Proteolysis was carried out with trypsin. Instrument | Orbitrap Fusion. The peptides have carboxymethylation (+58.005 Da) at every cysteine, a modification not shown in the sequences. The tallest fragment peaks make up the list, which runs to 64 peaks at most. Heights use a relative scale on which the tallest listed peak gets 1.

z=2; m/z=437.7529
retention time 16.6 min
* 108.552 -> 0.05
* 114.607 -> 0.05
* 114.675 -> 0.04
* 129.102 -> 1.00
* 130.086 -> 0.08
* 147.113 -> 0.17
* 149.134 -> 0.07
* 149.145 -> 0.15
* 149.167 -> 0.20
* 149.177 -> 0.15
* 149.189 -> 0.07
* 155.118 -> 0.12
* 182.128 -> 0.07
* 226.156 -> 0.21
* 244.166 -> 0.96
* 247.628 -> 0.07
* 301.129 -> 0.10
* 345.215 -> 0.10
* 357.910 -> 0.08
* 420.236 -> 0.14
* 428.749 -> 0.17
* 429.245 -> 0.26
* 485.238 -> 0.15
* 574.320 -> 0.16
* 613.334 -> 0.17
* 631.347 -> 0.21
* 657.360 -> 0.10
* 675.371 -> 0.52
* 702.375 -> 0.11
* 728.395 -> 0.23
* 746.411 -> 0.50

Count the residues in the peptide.
Residue count: 9.

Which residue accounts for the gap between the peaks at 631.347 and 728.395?
The distance between the peaks is 97.048, which fits the residue mass of proline (P), 97.053.

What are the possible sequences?
KATGTATPK
Confidence in the match: 99%

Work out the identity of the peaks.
{"129.102": "y1-H2O", "130.086": "y1-NH3", "147.113": "y1", "182.128": "b2-H2O", "226.156": "y2-H2O", "244.166": "y2", "345.215": "y3", "428.749": "precursor-H2O++", "429.245": "precursor-NH3++", "574.320": "y6", "613.334": "b7-H2O", "631.347": "b7", "657.360": "y7-H2O", "675.371": "y7", "728.395": "b8", "746.411": "y8"}

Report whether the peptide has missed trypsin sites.
missed=1; after K1.

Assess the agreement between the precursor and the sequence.
The m/z should be 437.7533 in theory, so the error is -0.8 ppm.

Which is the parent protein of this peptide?
H15 domain-containing protein (A0A8D1MVA2), residues 141 to 149 (not unique: other genes encoding it, 6).

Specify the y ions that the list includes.
y1, y2, y3, y6, y7 and y8.